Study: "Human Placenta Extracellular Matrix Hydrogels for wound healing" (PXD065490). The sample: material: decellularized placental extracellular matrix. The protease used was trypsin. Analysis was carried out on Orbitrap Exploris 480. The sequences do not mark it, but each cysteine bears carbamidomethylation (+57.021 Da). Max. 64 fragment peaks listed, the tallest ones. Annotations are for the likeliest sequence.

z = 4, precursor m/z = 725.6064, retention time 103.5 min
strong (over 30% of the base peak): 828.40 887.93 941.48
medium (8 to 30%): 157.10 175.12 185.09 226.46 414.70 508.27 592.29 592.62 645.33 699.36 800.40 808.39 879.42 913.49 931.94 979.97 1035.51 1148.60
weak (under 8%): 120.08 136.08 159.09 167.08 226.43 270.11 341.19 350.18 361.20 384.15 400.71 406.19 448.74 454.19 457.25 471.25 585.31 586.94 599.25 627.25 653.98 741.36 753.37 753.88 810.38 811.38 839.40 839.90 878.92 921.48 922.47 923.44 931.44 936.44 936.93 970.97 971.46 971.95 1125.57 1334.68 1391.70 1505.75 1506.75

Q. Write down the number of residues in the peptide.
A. Number of residues: 24.

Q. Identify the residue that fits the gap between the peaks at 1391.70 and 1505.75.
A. For a gap of 114.05, the match is asparagine (N), with residue mass 114.04.

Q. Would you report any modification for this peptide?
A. No, nothing to report.

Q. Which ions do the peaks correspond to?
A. {"immonium F": 120.08, "immonium Y": 136.08, "a(2)": 157.10, "immonium W": 159.09, "b(2)-18": 167.08, "y(1)": 175.12, "b(2)": 185.09, "internal PGD": 270.11, "b(3)": 341.19, "b(6)^2": 350.18, "y(2)": 361.20, "internal PGDN": 384.15, "b(7)-17^2": 406.19, "b(7)^2": 414.70, "internal PSPGD": 454.19, "b(8)^2": 471.25, "y(3)": 508.27, "b(5)": 585.31, "y(14)^3": 592.29, "y(14)^3 M+1": 592.62, "internal PGDNGW": 627.25, "y(4)": 645.33, "b(6)": 699.36, "y(11)^2": 753.37, "y(11)^2 M+1": 753.88, "a(7)": 800.40, "y(5)": 808.39, "b(7)": 828.40, "y(13)^2": 839.40, "y(13)^2 M+1": 839.90, "y(14)-18^2": 878.92, "y(14)-17^2": 879.42, "y(14)^2": 887.93, "a(8)": 913.49, "y(6)": 921.48, "y(15)^2": 931.44, "y(15)^2 M+1": 931.94, "b(8)": 941.48, "y(16)-18^2": 970.97, "y(16)-17^2": 971.46, "y(16)^2": 979.97, "y(7)": 1035.51, "b(10)": 1125.57, "y(8)": 1148.60, "y(9)": 1334.68, "y(10)": 1391.70, "y(11)": 1505.75, "y(11) M+1": 1506.75}

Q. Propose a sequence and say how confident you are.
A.
#1 SPRPFNEIPSPGDNGWLNLYHFWR, probability 0.99